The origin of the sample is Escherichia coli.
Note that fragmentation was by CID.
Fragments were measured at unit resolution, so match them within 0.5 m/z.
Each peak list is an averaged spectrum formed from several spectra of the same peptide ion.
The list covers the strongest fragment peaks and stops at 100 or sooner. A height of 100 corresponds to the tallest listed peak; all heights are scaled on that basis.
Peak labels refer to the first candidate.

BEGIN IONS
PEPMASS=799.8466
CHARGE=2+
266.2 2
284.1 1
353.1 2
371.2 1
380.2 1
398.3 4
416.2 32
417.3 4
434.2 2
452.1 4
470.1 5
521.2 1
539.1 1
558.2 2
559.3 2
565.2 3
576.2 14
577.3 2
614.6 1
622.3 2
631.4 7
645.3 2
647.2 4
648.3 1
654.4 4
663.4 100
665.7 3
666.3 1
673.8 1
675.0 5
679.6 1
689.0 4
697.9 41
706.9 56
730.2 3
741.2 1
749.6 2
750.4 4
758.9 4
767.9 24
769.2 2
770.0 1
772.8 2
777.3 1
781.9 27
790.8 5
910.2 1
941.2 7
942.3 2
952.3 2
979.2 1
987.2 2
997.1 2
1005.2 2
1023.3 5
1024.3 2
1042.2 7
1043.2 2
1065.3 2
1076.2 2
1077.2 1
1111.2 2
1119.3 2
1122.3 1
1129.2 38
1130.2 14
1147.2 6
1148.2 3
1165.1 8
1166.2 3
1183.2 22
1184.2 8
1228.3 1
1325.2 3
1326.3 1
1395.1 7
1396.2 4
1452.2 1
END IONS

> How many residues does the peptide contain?
The peptide is 15 residues long.

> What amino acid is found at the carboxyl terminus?
Lysine, written K.

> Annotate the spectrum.
663.4: y12++
706.9: y13++
697.9: y13-H2O++
1129.2: y10
416.2: y4
1183.2: b11
1130.2: y10 isotope
576.2: y5
1184.2: b11 isotope
1042.2: y9
941.2: y8
1023.3: b10
470.1: b5
790.8: prec-H2O++
750.4: y14++
647.2: y6
417.3: y4 isotope
452.1: b5-H2O
565.2: y10++
1043.2: y9 isotope
577.3: y5 isotope
1005.2: b10-H2O
1111.2: y10-H2O
353.1: b4-H2O
942.3: y8 isotope
648.3: y6 isotope

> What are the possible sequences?
VSSPVSTM[Oxidation]M[Oxidation]AC[Carbamidomethyl]PDGK
How sure: 0.99